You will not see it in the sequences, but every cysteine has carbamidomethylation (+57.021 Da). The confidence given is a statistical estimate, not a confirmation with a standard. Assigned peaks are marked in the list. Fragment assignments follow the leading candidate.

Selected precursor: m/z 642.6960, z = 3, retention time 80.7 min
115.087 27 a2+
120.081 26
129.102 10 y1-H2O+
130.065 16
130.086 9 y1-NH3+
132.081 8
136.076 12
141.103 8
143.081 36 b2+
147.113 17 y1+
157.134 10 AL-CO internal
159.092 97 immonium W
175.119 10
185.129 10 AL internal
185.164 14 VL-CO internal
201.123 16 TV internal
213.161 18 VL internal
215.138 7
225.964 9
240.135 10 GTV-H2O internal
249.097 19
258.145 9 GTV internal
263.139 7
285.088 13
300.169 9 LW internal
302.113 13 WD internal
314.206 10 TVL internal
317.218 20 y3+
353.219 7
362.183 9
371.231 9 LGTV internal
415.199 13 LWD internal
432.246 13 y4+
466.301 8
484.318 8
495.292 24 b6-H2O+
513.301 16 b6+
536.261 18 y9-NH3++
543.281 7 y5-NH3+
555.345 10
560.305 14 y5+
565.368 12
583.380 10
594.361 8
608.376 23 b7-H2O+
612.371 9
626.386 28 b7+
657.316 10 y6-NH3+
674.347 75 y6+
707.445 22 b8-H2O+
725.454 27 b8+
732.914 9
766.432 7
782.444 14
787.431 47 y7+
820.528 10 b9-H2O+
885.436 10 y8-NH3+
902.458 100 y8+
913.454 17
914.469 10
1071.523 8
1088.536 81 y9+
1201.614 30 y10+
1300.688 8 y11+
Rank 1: AALGTVLVLWDINQDGLK
Conf.: 99%
Monoisotopic mass: 1925.0622 Da; Precursor error: +2.1 ppm; Explained intensity: 77%; Cleavages seen: 12 of 17; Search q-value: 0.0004; Stretches of unproven order: L3-V6, G16-L17

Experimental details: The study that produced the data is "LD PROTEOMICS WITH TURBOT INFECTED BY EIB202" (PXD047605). Material from Scophthalmus maximus was analysed. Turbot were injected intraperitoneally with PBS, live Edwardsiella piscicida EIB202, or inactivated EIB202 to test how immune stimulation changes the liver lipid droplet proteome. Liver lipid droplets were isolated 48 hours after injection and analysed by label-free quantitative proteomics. The sample: material: liver lipid droplets; time: 48 hours post-injection; treatment: PBS injection (control). Digested with trypsin. The instrument was Q Exactive HF, and the fragmentation method was HCD.